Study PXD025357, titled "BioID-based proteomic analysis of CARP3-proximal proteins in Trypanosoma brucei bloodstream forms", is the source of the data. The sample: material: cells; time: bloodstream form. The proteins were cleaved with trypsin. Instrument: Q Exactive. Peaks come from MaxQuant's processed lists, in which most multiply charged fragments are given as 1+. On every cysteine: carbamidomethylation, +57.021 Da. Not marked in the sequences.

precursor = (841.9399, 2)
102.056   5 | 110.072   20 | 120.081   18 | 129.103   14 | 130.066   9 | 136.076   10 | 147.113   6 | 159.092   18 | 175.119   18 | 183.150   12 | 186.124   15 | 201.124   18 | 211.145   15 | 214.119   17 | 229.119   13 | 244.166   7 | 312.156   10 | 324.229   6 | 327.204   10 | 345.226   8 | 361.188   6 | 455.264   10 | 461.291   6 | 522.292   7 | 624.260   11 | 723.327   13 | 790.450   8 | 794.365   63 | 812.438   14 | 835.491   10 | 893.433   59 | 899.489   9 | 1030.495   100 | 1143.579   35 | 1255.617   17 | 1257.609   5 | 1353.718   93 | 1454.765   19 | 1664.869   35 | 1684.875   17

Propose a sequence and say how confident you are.
EVTPLLHVAVCSAMR (almost certain, 99%)

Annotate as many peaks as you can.
175.12,y1
624.26,y5
723.33,y6
794.37,y7
893.43,y8
1030.50,y9
1143.58,y10
1353.72,y12
1454.77,y13
229.12,b2
790.45,b7
312.16,b3-H2O
522.29,b5-H2O
102.06,a1
201.12,a2
183.15,internal PL-CO
211.15,internal PL
324.23,internal PLL
461.29,internal PLLH
110.07,H immonium